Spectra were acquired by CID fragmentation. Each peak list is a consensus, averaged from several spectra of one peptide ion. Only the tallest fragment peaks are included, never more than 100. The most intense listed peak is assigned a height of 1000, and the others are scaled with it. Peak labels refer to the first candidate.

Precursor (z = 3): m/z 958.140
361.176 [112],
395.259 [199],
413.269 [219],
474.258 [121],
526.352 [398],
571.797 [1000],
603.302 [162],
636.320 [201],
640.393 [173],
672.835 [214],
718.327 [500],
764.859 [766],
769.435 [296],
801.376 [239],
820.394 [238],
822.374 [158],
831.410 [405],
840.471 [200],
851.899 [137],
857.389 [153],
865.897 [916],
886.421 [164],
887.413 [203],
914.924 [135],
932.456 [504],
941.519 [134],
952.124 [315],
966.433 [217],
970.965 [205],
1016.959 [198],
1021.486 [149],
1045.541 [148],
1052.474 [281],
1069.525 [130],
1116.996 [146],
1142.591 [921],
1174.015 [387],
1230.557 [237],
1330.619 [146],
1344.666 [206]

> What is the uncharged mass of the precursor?
2871.398 Da, obtained as 3 × (m/z − 1.00728).

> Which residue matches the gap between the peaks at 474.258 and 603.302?
Observed 129.044, residue mass 129.043, matched to glutamate (E).

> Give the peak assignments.
* 361.176 = y3
* 395.259 = b4-H2O
* 413.269 = b4
* 474.258 = y4
* 526.352 = b5
* 571.797 = y10²⁺
* 603.302 = y5
* 636.320 = y11²⁺
* 640.393 = b6
* 672.835 = b12²⁺
* 718.327 = y6
* 764.859 = y13²⁺
* 769.435 = b7
* 801.376 = b14²⁺
* 822.374 = y14²⁺
* 831.410 = y7
* 840.471 = b8
* 857.389 = b15-NH3²⁺
* 865.897 = b15²⁺
* 886.421 = y15²⁺
* 887.413 = y23³⁺
* 932.456 = y8
* 941.519 = b9
* 952.124 = parent-H2O³⁺
* 966.433 = y16²⁺
* 970.965 = b17²⁺
* 1016.959 = y17²⁺
* 1021.486 = b18²⁺
* 1045.541 = y9
* 1052.474 = y18²⁺
* 1116.996 = y19²⁺
* 1142.591 = y10
* 1174.015 = y20²⁺
* 1230.557 = y21²⁺
* 1330.619 = y23²⁺
* 1344.666 = b12

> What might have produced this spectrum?
VLTVLNEATC[Carbamidomethyl]KDPC[Carbamidomethyl]EPLTIDEIADR - 99%